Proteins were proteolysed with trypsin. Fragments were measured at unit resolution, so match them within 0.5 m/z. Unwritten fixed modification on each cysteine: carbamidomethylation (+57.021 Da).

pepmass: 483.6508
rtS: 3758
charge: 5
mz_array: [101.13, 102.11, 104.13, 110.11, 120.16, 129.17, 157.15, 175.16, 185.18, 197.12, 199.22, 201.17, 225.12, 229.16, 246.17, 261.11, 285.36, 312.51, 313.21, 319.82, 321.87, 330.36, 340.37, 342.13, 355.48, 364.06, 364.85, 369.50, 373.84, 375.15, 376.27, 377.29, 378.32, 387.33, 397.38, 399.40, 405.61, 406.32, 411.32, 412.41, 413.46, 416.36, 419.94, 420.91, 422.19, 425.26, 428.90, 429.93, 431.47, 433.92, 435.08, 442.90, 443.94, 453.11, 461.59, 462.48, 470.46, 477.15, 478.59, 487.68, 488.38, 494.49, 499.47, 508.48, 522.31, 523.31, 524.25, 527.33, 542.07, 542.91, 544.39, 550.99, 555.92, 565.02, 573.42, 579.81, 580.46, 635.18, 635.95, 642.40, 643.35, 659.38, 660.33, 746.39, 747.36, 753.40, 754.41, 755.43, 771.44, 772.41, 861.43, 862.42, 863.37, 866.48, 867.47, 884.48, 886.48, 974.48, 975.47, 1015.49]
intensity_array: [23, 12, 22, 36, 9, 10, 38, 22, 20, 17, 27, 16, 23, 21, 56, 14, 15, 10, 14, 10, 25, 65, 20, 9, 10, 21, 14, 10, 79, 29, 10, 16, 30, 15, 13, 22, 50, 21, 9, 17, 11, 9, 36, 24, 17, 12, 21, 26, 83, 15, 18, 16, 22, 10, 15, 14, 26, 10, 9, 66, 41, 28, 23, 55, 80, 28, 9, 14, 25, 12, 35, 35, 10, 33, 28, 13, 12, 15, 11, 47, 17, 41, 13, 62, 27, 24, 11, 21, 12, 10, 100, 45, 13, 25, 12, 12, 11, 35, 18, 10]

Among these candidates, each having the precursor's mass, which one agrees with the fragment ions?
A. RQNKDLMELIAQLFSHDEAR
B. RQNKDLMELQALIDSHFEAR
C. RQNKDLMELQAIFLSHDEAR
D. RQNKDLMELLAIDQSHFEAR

It is B, RQNKDLMELQALIDSHFEAR.

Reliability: confident
Annotated peaks: 104.13 is imm. M | 110.11 is imm. H | 120.16 is imm. F | 129.17 is a1 | 157.15 is y1-H2O | 175.16 is y1 | 229.16 is y2-NH3 | 246.17 is y2 | 321.87 is b5 2+ | 330.36 is y5 2+ | 373.84 is y6 2+ | 375.15 is y3 | 376.27 is y3 iso1 | 378.32 is b6 2+ | 419.94 is b10 3+ | 431.47 is y7 2+ | 508.48 is b8 2+ | 522.31 is y4 | 523.31 is y4 iso1 | 527.33 is b4 | 544.39 is y9 2+ | 565.02 is b9 2+ | 579.81 is y10 2+ | 642.40 is b5 | 643.35 is b5 iso1 | 659.38 is y5 | 660.33 is y5 iso1 | 746.39 is y6 | 747.36 is y6 iso1 | 755.43 is b6 | 861.43 is y7 | 862.42 is y7 iso1 | 886.48 is b7 | 974.48 is y8 | 975.47 is y8 iso1 | 1015.49 is b8